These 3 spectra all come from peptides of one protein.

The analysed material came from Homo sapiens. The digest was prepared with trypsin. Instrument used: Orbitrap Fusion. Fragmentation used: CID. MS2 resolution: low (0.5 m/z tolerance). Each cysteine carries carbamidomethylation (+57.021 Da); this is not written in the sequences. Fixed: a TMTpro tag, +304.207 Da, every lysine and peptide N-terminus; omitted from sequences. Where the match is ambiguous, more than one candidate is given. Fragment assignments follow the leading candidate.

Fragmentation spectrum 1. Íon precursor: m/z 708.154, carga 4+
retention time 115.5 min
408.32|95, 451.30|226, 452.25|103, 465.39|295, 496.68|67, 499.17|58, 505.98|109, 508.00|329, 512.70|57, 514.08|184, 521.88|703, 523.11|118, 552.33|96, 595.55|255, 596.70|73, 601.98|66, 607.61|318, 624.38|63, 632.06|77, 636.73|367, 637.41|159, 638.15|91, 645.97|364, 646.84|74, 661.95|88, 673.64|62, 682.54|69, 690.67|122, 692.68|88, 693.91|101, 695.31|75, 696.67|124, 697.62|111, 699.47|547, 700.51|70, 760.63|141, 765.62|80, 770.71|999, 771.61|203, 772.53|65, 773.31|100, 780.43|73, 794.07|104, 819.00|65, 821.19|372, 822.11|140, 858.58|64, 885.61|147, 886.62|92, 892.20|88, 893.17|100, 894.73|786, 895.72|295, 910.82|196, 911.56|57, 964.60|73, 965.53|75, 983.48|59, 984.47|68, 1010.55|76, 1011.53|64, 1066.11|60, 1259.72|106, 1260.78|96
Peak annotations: 408.32 b4++ | 451.30 y1 | 465.39 b5++ | 505.98 y6++ | 514.08 y8+++ | 521.88 b6++ | 552.33 y2 | 595.55 b7++ | 607.61 b10+++ | 636.73 b8-H2O++ | 645.97 b8++ | 699.47 y3 | 770.71 y8++ | 821.19 y9++ | 885.61 y10-H2O++ | 894.73 y10++ | 910.82 b10++ | 911.56 b5-H2O | 1010.55 y6
Call: EHEDNIFTPKPTLFTK
P(correct): 0.99
Other contenders: -

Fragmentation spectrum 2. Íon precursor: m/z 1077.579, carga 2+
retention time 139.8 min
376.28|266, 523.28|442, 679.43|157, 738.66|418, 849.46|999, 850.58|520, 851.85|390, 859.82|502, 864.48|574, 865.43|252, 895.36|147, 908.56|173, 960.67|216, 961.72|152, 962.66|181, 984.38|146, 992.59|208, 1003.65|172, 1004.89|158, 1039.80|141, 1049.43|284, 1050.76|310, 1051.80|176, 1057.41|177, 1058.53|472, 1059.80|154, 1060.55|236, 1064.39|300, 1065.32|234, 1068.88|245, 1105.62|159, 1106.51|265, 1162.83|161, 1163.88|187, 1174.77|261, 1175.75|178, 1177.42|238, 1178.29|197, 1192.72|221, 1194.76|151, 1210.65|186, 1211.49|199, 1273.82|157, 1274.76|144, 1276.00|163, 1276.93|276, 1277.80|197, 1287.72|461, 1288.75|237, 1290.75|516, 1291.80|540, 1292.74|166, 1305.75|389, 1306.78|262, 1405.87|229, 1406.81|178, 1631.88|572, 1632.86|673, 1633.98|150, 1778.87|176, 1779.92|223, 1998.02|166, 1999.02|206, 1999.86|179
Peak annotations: 376.28 b1 | 523.28 b2 | 849.46 y7 | 850.58 y7 M+1 | 864.48 b5 | 865.43 b5 M+1 | 962.66 y8 | 992.59 b6 | 1068.88 precursor-H2O++ | 1105.62 b7 | 1162.83 y10 | 1192.72 b8 | 1287.72 b9-H2O | 1290.75 y11 | 1305.75 b9 | 1306.78 b9 M+1 | 1405.87 y12 | 1406.81 y12 M+1 | 1631.88 y14 | 1632.86 y14 M+1 | 1778.87 y15 | 1779.92 y15 M+1
Call: AFPEDQLSIPEYVSVR
P(correct): 0.99
Other contenders: -

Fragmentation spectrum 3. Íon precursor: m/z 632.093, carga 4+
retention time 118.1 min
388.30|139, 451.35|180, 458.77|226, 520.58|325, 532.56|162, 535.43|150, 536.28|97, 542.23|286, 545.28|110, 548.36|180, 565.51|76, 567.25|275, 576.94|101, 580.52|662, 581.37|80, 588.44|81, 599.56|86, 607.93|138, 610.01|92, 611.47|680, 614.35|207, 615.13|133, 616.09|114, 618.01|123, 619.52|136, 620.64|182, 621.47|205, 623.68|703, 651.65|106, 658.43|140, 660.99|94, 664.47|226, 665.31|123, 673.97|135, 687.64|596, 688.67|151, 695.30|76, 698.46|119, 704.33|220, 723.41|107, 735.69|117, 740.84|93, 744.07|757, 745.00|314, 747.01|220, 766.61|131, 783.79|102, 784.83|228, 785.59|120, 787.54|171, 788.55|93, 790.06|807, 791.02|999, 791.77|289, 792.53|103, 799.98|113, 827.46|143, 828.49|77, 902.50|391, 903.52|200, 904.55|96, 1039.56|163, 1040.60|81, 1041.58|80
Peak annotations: 520.58 y8++ | 535.43 b2 | 545.28 y4 | 576.94 y9++ | 580.52 b9+++ | 623.68 b10+++ | 658.43 y5 | 687.64 b6++ | 698.46 b3 | 744.07 b7++ | 787.54 y6 | 788.55 y6 M+1 | 827.46 b4 | 828.49 b4 M+1 | 902.50 y7 | 903.52 y7 M+1 | 1039.56 y8 | 1040.60 y8 M+1
Call: TEYENKLHDELEQIR
P(correct): 0.99
Other contenders: -

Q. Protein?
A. Progesterone-induced-blocking factor 1 (PIBF1, Q8WXW3).

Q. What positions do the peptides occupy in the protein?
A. AFPEDQLSIPEYVSVR (171-186), TEYENKLHDELEQIR (371-385), EHEDNIFTPKPTLFTK (728-743).

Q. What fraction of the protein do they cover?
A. covered=47; length=757 residues; coverage=6%